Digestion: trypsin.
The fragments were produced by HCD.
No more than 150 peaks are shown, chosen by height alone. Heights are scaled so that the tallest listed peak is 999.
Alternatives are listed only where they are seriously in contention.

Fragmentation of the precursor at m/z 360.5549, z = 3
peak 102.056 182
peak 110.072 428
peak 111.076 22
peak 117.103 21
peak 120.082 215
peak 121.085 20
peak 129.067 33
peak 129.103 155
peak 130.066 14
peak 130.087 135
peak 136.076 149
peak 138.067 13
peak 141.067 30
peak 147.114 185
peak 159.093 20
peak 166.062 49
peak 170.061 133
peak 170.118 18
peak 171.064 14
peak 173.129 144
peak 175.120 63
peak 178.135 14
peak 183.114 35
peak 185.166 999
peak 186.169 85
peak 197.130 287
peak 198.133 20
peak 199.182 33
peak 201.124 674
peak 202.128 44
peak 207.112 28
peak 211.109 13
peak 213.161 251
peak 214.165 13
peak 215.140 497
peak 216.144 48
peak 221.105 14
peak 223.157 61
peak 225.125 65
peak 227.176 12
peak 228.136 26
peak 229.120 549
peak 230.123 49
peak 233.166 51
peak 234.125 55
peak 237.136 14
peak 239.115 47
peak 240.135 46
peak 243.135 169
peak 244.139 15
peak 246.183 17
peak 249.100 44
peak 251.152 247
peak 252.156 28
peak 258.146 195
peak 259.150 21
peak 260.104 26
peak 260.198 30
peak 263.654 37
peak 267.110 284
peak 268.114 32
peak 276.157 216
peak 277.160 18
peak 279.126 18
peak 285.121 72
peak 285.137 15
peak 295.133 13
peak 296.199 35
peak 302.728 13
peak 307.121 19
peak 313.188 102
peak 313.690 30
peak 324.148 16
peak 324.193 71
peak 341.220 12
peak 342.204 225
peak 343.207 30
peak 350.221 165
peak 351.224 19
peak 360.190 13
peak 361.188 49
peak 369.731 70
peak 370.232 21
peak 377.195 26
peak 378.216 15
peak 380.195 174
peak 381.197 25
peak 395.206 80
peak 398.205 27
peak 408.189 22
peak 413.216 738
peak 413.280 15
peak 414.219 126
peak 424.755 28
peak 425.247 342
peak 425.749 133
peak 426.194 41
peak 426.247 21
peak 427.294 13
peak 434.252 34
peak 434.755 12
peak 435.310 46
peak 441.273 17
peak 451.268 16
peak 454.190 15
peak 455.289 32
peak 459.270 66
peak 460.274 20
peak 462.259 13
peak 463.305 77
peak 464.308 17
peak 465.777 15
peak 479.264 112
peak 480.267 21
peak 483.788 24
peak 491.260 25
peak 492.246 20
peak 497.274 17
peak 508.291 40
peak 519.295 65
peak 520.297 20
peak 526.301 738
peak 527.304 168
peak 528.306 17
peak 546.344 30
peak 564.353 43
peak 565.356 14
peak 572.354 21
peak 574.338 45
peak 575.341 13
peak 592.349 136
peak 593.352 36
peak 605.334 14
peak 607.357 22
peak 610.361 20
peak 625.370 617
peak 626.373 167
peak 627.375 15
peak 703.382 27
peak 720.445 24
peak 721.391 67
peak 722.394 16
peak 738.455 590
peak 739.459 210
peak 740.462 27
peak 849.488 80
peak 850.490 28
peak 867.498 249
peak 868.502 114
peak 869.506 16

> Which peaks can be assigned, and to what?
y1+	147.114
y2+	276.157
y3+	413.216
y3++	207.112
y4+	526.301
y4++	263.654
y5+	625.370
y5++	313.188
y6+	738.455
y6++	369.731
y7+	867.498
y7++	434.252
y8++	483.788
b2+	213.161
b3+	342.204
b4+	455.289
y1-H2O+	129.103
y1-NH3+	130.087
y2-H2O+	258.146
y3-H2O+	395.206
y4-H2O+	508.291
y5-H2O+	607.357
y6-H2O+	720.445
y7-H2O+	849.488
y7-H2O++	425.247
b3-H2O+	324.193
a2+	185.166
a4+	427.294
internal VQ[Deamidated]-CO	201.124
internal Q[Deamidated]L-CO	215.140
internal LH-CO	223.157
internal VQ[Deamidated]	229.120
internal HE-CO	239.115
internal Q[Deamidated]L	243.135
internal HE-H2O	249.100
internal LH	251.152
internal HE	267.110
internal VLH	350.221
internal LHE	380.195
internal VQ[Deamidated]LV	441.273
internal LVLH	463.305
internal VLHE	479.264
immonium E	102.056
immonium H	110.072
immonium H M+1	111.076
a2+ M+1	186.169
internal VQ[Deamidated]-CO M+1	202.128
b2+ M+1	214.165
internal Q[Deamidated]L-CO M+1	216.144
internal VQ[Deamidated] M+1	230.123
internal Q[Deamidated]L M+1	244.139
internal LH M+1	252.156
y2-H2O+ M+1	259.150
internal HE M+1	268.114
y2+ M+1	277.160
y5++ M+1	313.690
b3+ M+1	343.207
internal VLH M+1	351.224
y6++ M+1	370.232
internal LHE M+1	381.197
y3+ M+1	414.219
y7-H2O++ M+1	425.749
y7-H2O++ M+2	426.247
y7++ M+1	434.755
internal LVLH M+1	464.308
internal VLHE M+1	480.267
y4+ M+1	527.304
y4+ M+2	528.306
y5+ M+1	626.373
y5+ M+2	627.375
y6+ M+1	739.459
y6+ M+2	740.462
y7-H2O+ M+1	850.490
y7+ M+1	868.502
y7+ M+2	869.506

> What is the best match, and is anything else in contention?
IVQ[Deamidated]LVLHEK
Probability: 99%

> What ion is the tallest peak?
At m/z 185.166: a2+, corresponding to the first 2 residues (IV), charge 1+, minus CO.

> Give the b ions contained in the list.
b2, b3 and b4.

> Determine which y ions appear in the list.
y1, y2, y3, y4, y5, y6, y7 and y8.